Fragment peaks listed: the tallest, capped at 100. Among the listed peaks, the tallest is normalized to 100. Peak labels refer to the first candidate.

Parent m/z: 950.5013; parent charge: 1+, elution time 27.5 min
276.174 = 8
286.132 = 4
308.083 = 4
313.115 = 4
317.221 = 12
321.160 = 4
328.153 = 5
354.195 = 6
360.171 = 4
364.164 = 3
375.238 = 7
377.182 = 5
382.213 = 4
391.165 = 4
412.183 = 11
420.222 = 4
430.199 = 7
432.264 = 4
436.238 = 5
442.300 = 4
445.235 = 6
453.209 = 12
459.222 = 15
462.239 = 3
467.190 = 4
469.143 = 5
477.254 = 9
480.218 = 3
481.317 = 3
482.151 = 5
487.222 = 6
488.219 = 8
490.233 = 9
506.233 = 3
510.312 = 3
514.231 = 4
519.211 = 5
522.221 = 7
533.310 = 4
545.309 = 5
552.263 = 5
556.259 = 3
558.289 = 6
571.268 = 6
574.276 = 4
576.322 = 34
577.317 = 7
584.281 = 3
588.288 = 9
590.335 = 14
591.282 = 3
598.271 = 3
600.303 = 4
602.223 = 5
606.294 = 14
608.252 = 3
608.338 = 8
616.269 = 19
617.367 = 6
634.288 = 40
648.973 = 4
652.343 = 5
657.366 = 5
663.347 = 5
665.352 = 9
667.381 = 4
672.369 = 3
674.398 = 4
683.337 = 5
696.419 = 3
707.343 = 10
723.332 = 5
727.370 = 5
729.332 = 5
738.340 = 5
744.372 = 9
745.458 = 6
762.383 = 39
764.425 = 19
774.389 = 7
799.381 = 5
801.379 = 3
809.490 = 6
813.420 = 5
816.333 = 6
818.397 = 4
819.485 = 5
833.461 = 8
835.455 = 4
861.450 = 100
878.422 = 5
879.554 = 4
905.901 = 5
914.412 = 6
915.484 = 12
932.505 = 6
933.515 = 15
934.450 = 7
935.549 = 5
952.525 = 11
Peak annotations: y3 +KVA at 317.22; y6 +SGF at 608.34; y7 +G at 665.35; y8 +V at 764.43; b3 +GEV at 286.13; b5 +GS at 430.20; b6 +G at 487.22; b7 +F at 634.29; b8 +K at 762.38; b9 +V at 861.45; y6-18 at 590.34; b5-18 at 412.18; b7-18 at 616.27; b8-18 at 744.37; a6 at 459.22; a7 at 606.29; a9 at 833.46; prec-18 at 932.51; internal FKV at 375.24; internal SGFK at 420.22; internal GFKV at 432.26
Peptide: GEVGSGFKVA
Conf.: very strong
Lower-ranked matches: none found
Precursor mass error: +7.5 ppm; Share of listed intensity explained: 44%; Bonds covered: 8 of 9; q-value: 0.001; Protein: Very long-chain specific acyl-CoA dehydrogenase, mitochondrial (ACADVL, P49748); Location: 324-333; Species: Homo sapiens; Observed mass: 949.494 Da; Residues the ladder does not order: G1-E2

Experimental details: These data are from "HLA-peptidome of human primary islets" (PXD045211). This one is from Homo sapiens. Sample conditions: material: pancreatic islets; clinical group: non-diabetic donor; treatment: none (untreated); extract: HLA class I-bound peptides (W6/32 immunoprecipitation). Data were acquired on peptides that had not been treated with a protease. The spectra were recorded on timsTOF SCP.